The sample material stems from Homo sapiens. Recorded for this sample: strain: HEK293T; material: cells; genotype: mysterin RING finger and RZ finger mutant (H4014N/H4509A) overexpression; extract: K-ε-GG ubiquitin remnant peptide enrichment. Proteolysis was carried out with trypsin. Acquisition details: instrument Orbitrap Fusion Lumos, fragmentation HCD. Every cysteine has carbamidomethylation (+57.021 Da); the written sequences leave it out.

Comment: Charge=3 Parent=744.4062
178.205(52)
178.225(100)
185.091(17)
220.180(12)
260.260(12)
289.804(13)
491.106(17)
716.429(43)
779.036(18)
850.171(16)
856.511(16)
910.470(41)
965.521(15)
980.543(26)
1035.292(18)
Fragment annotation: 910.47: y8+, 185.09: b2+ +SP, 980.54: b10+
Top hit: SPSPLVSLQAVK[+114.0429]ESVSSFVR
Estimated probability: 0.60
Neutral mass: 2230.197 Da